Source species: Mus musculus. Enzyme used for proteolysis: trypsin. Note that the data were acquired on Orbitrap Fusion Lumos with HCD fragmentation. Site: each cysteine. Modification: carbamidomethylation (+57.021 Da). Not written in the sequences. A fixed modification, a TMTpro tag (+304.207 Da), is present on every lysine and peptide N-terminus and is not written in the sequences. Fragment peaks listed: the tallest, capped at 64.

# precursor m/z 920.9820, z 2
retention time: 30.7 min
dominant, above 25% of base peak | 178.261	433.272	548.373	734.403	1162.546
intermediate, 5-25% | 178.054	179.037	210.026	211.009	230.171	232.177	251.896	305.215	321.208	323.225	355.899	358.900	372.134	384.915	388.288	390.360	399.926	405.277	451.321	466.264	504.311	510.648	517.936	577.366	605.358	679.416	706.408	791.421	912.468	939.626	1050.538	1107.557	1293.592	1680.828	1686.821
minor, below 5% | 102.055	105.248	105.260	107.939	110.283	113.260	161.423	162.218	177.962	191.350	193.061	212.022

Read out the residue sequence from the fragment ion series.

Precursor m/z 920.9820, charge 2+, neutral mass 1839.949 Da.

Take water plus a proton (19.018) as the start and read the y series from the C-terminus:
y1 451.321: +432.303 = K(+304.21)
y2 548.373: +97.052 = P
y3 679.416: +131.043 = M
y 1050.538: +371.122 = an unresolved gap
y 1107.557: +57.019 = G
Whole peptide (MH+) minus the last y ion: 733.40 = an unresolved gap

Reading the b ions from the N-terminus, with a proton (1.007) as the start:
b1 433.272: +432.265 = Q with the terminal +304.21
b2 504.311: +71.039 = A
b3 605.358: +101.047 = T
b4 734.403: +129.045 = E
b5 791.421: +57.018 = G
b 1162.546: +371.125 = an unresolved gap
b 1293.592: +131.046 = M
MH+ - H2O - last b ion: 529.35 = a gap that could be K(+304.21) + P

So far the sequence reads QATEG[371.125 Da]MPK, with masses in place of the unread parts.

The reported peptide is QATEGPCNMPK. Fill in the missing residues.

PC[Carbamidomethyl]N weighs 371.126, for the gap of 371.125.
Total: 1839.947 Da calculated, 1839.949 Da from the precursor.

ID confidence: very strong
Marked peaks:
y(1)+: 451.321
y(2)+: 548.373
y(3)+: 679.416
y(6)+: 1050.538
y(7)+: 1107.557
b(1)+: 433.272
b(2)+: 504.311
b(3)+: 605.358
b(4)+: 734.403
b(5)+: 791.421
b(8)+: 1162.546
b(9)+: 1293.592
a(1)+: 405.277
a(3)+: 577.366
a(4)+: 706.408
precursor-NH3++: 912.468
int PCN: 372.134
imm(E): 102.055
whole tag: 305.215